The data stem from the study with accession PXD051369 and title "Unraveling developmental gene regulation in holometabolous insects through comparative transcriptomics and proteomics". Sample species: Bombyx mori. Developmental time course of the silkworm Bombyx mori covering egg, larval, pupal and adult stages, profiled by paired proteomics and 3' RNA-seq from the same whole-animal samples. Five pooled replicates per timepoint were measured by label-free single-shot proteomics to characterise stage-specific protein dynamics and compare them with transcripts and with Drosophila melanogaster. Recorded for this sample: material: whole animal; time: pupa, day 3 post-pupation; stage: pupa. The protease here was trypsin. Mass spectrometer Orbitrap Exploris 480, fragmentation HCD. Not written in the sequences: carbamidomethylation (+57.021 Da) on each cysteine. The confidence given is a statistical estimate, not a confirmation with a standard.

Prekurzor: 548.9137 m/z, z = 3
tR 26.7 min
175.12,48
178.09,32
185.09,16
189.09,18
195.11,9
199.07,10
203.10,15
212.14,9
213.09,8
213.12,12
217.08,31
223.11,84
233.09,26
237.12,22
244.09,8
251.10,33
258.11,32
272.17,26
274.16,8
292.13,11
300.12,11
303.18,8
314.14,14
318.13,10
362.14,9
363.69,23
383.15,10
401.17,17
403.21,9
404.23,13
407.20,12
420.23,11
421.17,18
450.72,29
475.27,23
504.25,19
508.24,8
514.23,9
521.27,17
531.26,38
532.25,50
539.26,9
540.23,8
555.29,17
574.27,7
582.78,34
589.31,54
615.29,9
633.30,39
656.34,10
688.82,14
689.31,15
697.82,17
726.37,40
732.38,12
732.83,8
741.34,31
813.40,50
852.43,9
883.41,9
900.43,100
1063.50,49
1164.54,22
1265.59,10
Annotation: 175.12 y(1), 185.09 int(TT-H2O), 189.09 int(SE-CO), 199.07 int(SE-H2O), 203.10 int(TT), 217.08 int(SE), 223.11 a(2), 233.09 b(2)-H2O, 251.10 b(2), 300.12 int(SET-H2O), 303.18 y(2), 318.13 int(SET), 362.14 b(3)-H2O, 363.69 y(6)^2, 404.23 y(3), 407.20 y(7)^2, 450.72 y(8)^2, 475.27 y(4), 532.25 y(9)^2, 574.27 y(10)-NH3^2, 582.78 y(10)^2, 589.31 y(5), 633.30 y(11)^2, 688.82 y(12)-H2O^2, 689.31 y(12)-NH3^2, 697.82 y(12)^2, 726.37 y(6), 732.83 y(13)-NH3^2, 741.34 y(13)^2, 813.40 y(7), 883.41 y(8)-NH3, 900.43 y(8), 1063.50 y(9), 1164.54 y(10), 1265.59 y(11)
Proposed peptide: YSETTYSSHNATQR
Probability: 99%
Close rivals: none
Error: +1.0 ppm
Intensity explained: 70%
Cleavages seen: 13 of 13
Precursor neutral mass: 1643.719 Da